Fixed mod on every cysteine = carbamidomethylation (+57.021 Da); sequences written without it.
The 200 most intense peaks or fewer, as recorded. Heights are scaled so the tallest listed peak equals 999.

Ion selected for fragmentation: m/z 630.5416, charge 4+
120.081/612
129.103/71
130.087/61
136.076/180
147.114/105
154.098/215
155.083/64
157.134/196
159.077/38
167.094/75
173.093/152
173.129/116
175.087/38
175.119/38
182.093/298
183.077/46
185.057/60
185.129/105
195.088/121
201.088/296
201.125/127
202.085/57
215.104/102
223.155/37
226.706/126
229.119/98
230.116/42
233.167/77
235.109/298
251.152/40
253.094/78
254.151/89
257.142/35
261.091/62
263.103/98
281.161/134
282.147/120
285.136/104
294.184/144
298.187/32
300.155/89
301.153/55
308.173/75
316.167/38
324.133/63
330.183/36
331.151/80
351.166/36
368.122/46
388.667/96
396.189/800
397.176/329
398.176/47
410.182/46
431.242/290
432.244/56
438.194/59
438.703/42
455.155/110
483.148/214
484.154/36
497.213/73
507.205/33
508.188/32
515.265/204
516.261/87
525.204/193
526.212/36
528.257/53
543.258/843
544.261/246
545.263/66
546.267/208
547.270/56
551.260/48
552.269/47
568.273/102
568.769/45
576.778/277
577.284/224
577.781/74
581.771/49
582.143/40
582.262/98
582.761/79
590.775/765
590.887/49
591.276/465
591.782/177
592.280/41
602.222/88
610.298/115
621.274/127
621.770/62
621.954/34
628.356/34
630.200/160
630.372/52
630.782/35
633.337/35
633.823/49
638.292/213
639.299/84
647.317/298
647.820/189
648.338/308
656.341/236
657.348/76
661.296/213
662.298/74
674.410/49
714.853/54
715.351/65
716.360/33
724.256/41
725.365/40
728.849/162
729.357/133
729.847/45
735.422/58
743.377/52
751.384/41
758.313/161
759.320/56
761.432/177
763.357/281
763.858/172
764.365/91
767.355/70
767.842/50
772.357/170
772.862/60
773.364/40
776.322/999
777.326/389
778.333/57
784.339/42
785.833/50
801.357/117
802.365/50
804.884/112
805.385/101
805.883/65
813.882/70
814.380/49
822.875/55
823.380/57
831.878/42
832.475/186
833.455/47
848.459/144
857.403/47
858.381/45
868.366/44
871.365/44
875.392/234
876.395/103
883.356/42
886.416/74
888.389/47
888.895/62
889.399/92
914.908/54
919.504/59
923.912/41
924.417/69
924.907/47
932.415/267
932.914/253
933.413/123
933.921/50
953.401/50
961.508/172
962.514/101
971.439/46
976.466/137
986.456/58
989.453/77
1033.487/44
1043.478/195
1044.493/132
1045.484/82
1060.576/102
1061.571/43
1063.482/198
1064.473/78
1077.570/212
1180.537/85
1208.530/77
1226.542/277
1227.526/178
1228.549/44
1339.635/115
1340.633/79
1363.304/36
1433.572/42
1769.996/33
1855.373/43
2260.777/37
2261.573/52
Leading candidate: QAVDFLS[Dehydrated]NEGHIYSTVDDDHFK
Confidence in the match: 30%
Close rivals: QAVD[Dehydrated]FLSNEGHIYSTVDDDHFK (prob. 30%); QAVDFLSNE[Dehydrated]GHIYSTVDDDHFK (prob. 20%)
Too few site-determining ions to place the modification firmly.
Observed mass: 2518.137 Da
Ions assigned (best match): immonium F 120.081, y1-H2O 129.103, y1-NH3 130.087, immonium Y 136.076, y1 147.114, int GH-CO 167.094, int TV-CO 173.129, b2-H2O 182.093, b2-NH3 183.077, int GH 195.088, int TV 201.125, int VD 215.104, int HI-CO 223.155, int DF-CO 235.109, int HI 251.152, int DH 253.094, int HF-CO 257.142, int DF 263.103, b3-H2O 281.161, b3-NH3 282.147, int HF 285.136, y2 294.184, int GHI 308.173, int EGH 324.133, int FLS[Dehydrated] 330.183, y5^2 331.151, int DDH 368.122, y6^2 388.667, b4-H2O 396.189, b4-NH3 397.176, b4-NH3 isotope 398.176, y3 431.242, y3 isotope 432.244, y7^2 438.194, int DDDH 483.148, int DDDH isotope 484.154, y4-H2O 528.257, b5-H2O 543.258, b5-H2O isotope 544.261, b5-H2O 2nd isotope 545.263, y4 546.267, y4 isotope 547.270, b11-H2O^2 581.771, b11-NH3^2 582.262, b11-NH3^2 isotope 582.761, b11^2 590.775, b11^2 isotope 591.276, b11^2 2nd isotope 591.782, b11^2 3rd isotope 592.280, b12^2 647.317, b12^2 isotope 647.820, b6-H2O 656.341, b6-H2O isotope 657.348, y5 661.296, y5 isotope 662.298, b7-H2O 725.365, b13^2 728.849, b13^2 isotope 729.357, b7 743.377, y6-H2O 758.313, y6-H2O isotope 759.320, b14-H2O^2 763.357, b14-H2O^2 isotope 763.858, b14-H2O^2 2nd isotope 764.365, y13^2 767.355, b14^2 772.357, b14^2 isotope 772.862, b14^2 2nd isotope 773.364, y6 776.322, y6 isotope 777.326, y6 2nd isotope 778.333, b15-H2O^2 813.882, b15-H2O^2 isotope 814.380, b15^2 822.875, b15^2 isotope 823.380, y14^2 831.878, b8 857.403, y7-NH3 858.381, y7 875.392, y7 isotope 876.395, y15^2 888.895, y15^2 isotope 889.399, y16-NH3^2 914.908, y17-NH3^2 971.439, b9 986.456, b10 1043.478, y9 1063.482, b11 1180.537, y10-H2O 1208.530, y10 1226.542, y11 1339.635, y11 isotope 1340.633

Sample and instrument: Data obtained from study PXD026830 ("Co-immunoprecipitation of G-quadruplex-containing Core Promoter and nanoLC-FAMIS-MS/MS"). The material is from Homo sapiens. The sample: strain: HEK293T; material: nuclear extract; extract: pull-down with biotinylated G4-containing core promoter DNA; treatment: vehicle (DMSO). The proteins were cleaved with trypsin. The mass spectrometer used was Orbitrap Exploris 480, with HCD as the fragmentation method.